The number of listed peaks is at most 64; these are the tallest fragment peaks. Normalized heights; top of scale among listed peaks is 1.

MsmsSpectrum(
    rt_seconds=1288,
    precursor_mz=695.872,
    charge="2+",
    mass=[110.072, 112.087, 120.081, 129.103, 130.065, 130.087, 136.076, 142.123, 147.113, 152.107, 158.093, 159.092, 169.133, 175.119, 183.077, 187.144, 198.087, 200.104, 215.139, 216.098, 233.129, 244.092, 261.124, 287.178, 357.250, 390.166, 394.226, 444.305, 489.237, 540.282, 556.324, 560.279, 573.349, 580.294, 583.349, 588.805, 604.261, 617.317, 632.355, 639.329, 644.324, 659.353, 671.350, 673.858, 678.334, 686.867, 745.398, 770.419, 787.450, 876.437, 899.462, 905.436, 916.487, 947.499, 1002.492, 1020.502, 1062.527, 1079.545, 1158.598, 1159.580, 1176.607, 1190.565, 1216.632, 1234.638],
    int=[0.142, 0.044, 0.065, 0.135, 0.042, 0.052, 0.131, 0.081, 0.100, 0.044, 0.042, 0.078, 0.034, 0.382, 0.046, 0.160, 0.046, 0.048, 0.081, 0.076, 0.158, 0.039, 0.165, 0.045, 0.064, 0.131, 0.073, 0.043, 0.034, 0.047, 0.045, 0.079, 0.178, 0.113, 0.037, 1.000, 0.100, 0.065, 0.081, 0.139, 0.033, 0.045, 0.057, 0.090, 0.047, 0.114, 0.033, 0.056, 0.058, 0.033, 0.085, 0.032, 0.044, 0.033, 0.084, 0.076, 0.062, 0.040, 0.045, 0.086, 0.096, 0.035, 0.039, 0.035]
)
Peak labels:
175.119 → y1
444.305 → y3
573.349 → y4
787.450 → y6
394.226 → y6++
916.487 → y7
1079.545 → y8
540.282 → y8++
1176.607 → y9
588.805 → y9++
639.329 → y10++
215.139 → b2
1216.632 → b10
158.093 → y1-NH3
556.324 → y4-NH3
671.350 → y5-NH3
770.419 → y6-NH3
899.462 → y7-NH3
1062.527 → y8-NH3
1158.598 → y9-H2O
1159.580 → y9-NH3
580.294 → y9-NH3++
187.144 → a2
686.867 → p-H2O++
233.129 → internal PY-CO
261.124 → internal PY
390.166 → internal PYE
489.237 → internal PYEV
604.261 → internal PYEVD
112.087 → immonium R-NH3
136.076 → immonium Y
Peptide call: LTPYEVDELRR
Reliability: 90%
Mods: none
Formula: C61H99N17O20
Theoretical neutral mass: 1389.7252 Da
Intensity explained: 66%
Observed mass: 1389.729 Da

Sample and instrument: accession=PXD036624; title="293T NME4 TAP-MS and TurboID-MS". Species of origin: Homo sapiens. Experimental condition: strain: HEK293T; material: cells; treatment: bait: NME4. Digested with trypsin. Spectra were recorded on Q Exactive HF using HCD fragmentation.